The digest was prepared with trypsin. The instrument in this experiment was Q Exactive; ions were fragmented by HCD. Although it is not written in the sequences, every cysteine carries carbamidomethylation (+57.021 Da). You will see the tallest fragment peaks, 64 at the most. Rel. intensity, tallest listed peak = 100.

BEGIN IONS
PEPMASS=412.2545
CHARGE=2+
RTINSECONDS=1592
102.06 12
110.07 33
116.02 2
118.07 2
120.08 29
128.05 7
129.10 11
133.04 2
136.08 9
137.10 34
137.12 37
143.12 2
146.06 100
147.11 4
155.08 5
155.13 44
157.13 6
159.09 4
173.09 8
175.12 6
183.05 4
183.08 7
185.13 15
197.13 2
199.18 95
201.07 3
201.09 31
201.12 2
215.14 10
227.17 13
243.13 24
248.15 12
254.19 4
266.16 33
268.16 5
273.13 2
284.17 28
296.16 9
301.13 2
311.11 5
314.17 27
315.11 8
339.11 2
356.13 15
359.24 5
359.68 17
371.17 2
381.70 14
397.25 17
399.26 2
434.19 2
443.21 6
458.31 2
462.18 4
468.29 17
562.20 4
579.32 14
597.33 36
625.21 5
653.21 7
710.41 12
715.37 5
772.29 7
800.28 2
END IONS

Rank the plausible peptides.
LIEALEK(+8)
Confidence: near certain

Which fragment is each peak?
102.06: immonium E, 137.12: y1-H2O, 155.13: y1, 199.18: a2, 227.17: b2, 266.16: y2-H2O, 284.17: y2, 296.16: int IEA-H2O, 314.17: int IEA, 397.25: y3, 443.21: int EALE, 468.29: y4, 579.32: y5-H2O, 597.33: y5, 710.41: y6

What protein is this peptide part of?
Kinesin-like protein KIF23 (KIF23, Q02241), residues 497 to 503; it is shared, with other genes numbering 1.

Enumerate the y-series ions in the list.
y1, y2, y3, y4, y5 and y6.

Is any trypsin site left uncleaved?
There are none.